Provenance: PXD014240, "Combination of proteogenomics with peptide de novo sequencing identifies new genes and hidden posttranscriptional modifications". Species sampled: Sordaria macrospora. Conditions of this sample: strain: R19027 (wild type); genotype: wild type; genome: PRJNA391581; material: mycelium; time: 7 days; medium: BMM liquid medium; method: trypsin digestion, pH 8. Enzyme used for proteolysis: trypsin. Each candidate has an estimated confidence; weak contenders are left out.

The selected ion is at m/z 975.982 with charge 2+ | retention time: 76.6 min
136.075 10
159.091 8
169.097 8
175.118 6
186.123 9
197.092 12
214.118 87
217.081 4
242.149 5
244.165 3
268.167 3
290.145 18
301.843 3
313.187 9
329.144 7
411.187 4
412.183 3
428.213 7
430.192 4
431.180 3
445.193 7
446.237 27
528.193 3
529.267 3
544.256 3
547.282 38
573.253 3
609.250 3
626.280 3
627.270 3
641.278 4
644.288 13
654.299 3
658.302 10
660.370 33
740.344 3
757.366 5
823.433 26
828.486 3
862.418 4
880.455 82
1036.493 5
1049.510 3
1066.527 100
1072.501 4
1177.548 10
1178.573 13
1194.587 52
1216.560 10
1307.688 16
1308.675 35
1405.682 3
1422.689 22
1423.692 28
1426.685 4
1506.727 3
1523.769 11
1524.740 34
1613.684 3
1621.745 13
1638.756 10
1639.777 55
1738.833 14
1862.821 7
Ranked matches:
* VNVDTDLQWGYLTGVRD (firm, 99%)
Formula: C86H131N23O29
Theoretical neutral mass: 1949.9483 Da
Share of listed intensity explained: 74%
Backbone bonds with an ion: 13 of 16
Species: Sordaria macrospora
Precursor neutral mass: 1949.949 Da
Assigned peaks:
136.075 10 imm. Y
159.091 8 imm. W
169.097 8 ?
175.118 6 ?
186.123 9 a2
197.092 12 b2-NH3
214.118 87 b2
217.081 4 int(DT)
242.149 5 int(LQ)
244.165 3 ?
268.167 3 ?
290.145 18 y2
301.843 3 ?
313.187 9 b3
329.144 7 int(NVD)
411.187 4 b4-NH3
412.183 3 ?
428.213 7 b4
430.192 4 int(NVDT)
431.180 3 int(VDTD)
445.193 7 int(DTDL)
446.237 27 y4
528.193 3 ?
529.267 3 b5
544.256 3 ?
547.282 38 y5
573.253 3 ?
609.250 3 ?
626.280 3 b6-H2O
627.270 3 b6-NH3
641.278 4 ?
644.288 13 b6
654.299 3 ?
658.302 10 ?
660.370 33 y6
740.344 3 b7-NH3
757.366 5 b7
823.433 26 y7
828.486 3 ?
862.418 4 ?
880.455 82 y8
1036.493 5 ?
1049.510 3 y9-NH3
1066.527 100 y9
1072.501 4 ?
1177.548 10 y10-NH3
1178.573 13 ?
1194.587 52 y10
1216.560 10 ?
1307.688 16 y11
1308.675 35 ?
1405.682 3 y12-NH3
1422.689 22 y12
1423.692 28 y12 13C
1426.685 4 ?
1506.727 3 y13-NH3
1523.769 11 y13
1524.740 34 ?
1613.684 3 ?
1621.745 13 y14-NH3
1638.756 10 y14
1639.777 55 ?
1738.833 14 ?
1862.821 7 ?